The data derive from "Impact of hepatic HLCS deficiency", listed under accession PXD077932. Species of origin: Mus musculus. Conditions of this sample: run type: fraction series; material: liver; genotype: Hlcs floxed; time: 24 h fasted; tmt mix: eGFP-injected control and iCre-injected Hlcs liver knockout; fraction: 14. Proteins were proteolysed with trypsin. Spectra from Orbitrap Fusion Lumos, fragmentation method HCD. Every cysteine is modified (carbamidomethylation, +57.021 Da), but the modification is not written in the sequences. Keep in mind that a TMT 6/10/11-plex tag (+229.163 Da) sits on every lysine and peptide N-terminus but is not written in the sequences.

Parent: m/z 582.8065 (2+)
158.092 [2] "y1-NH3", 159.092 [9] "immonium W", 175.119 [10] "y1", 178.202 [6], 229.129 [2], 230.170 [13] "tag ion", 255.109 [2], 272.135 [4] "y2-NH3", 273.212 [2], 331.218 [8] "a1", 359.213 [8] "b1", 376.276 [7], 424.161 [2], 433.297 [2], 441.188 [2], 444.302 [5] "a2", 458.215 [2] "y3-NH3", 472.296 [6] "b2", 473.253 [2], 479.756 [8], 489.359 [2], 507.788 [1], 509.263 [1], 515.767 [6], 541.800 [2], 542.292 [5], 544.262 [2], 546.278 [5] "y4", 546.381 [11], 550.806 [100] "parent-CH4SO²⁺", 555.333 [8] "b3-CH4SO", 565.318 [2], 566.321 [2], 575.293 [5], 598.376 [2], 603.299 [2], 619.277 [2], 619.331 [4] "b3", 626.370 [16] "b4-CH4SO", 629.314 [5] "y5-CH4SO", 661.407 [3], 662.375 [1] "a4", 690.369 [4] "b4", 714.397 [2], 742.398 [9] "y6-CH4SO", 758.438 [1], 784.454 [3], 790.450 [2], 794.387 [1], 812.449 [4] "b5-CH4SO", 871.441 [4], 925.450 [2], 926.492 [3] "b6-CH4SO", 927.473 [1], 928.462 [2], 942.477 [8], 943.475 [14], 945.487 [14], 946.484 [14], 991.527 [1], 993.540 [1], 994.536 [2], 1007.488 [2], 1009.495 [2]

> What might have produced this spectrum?
ELM(+15.99)AWNR, very high, 99%